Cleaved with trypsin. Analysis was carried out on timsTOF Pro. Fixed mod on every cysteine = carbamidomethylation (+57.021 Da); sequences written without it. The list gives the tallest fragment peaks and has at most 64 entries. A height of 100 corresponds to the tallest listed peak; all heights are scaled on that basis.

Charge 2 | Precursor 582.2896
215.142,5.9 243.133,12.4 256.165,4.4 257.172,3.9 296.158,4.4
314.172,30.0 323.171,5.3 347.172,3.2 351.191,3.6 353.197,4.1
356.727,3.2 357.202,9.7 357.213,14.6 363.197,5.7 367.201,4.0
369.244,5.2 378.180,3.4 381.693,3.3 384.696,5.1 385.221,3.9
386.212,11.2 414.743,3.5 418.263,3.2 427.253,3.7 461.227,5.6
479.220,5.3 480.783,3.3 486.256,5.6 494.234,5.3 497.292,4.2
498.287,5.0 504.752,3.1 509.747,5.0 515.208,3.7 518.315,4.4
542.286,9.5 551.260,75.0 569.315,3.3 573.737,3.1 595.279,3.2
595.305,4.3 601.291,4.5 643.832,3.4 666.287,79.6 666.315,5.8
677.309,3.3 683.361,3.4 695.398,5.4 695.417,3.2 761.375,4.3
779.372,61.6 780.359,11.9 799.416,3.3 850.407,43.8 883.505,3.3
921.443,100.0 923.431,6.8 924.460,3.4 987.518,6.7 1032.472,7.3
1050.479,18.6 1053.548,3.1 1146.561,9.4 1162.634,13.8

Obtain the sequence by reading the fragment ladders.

The precursor at m/z 582.2896, charge 2+, has a neutral mass of 1162.565 Da.

y ladder, read from the C-terminal end, beginning with water plus a proton (19.018):
y(n) 363.197: +344.179 = a gap (residues unknown)
y(n) 494.234: +131.037 = M
y(n) 551.260: +57.026 = G
y(n) 666.287: +115.027 = D
y(n) 779.372: +113.085 = L/I
y(n) 850.407: +71.035 = A
y(n) 921.443: +71.036 = A
y(n) 1050.479: +129.036 = E
The last y ion falls 113.09 short of MH+, which corresponds to L/I

b-ion series, N-terminus onward, starting at 1.007 (a proton):
b2 243.133: +242.126 = a gap that fits E + L/I, or K + N (order open)
b3 314.172: +71.039 = A
b5 498.287: +184.115 = a gap that fits A + L/I (order open)

From these steps alone: LEAALDGM[344.179 Da]. Each L may be isoleucine.

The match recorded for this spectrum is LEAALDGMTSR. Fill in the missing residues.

The gap of 344.179 is TSR, calculated 344.181.
The peptide's calculated mass is 1162.565 Da.

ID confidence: 0.99
Fragment annotation:
a2+: 215.142
b2+: 243.133
AAL internal: 256.165
b3-H2O+: 296.158
b3+: 314.172
y3+: 363.197
b4-H2O+: 367.201
y9++: 461.227
y4+: 494.234
b5+: 498.287
y5+: 551.260
b6-H2O+: 595.305
y6+: 666.287
y7+: 779.372
y8+: 850.407
y9+: 921.443
y10-H2O+: 1032.472
y10+: 1050.479